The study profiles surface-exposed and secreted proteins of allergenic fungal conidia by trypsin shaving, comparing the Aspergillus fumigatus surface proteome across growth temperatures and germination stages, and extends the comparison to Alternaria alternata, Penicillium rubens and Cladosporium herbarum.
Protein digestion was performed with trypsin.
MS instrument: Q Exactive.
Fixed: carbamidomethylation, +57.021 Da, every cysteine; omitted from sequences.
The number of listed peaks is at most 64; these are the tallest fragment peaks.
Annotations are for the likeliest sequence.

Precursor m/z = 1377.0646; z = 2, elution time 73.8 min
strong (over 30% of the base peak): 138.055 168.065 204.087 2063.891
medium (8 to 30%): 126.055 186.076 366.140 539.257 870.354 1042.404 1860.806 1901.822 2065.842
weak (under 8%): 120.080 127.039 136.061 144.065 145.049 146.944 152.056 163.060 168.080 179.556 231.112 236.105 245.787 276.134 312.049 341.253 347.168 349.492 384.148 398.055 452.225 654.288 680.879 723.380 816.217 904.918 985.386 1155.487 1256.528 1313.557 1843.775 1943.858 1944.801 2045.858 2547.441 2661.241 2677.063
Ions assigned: 452.225 [y3] | 539.257 [y4] | 654.288 [y5] | 870.354 [y7] | 985.386 [y8] | 1042.404 [y9] | 1155.487 [y10] | 1256.528 [y11] | 1313.557 [y12] | 276.134 [b3] | 347.168 [b4] | 138.055 [HexNAc fragment] | 144.065 [HexNAc fragment] | 168.065 [HexNAc-2H2O] | 186.076 [HexNAc-H2O] | 204.087 [HexNAc] | 366.140 [HexHexNAc] | 1860.806 [Y0] | 2063.891 [Y1] | 120.080 [Imm-F]
Likeliest peptide: GAFASN[Glycan:HexNAc2Hex3]GTLGDSEDSNYR 90%
PTMs: an N-glycan of composition HexNAc2Hex3 on N6
Elemental formula: C110H169N25O57
Calculated monoisotopic mass: 2752.1094 Da
Backbone bonds with an ion: 11 of 17
Source protein: Glutaminase GtaA (AFUA_3G07030, Q4WWT9)
Position in protein: 231-248
Stretches of unproven order: G1-F3, S5-N6, S12-E13, N16-R18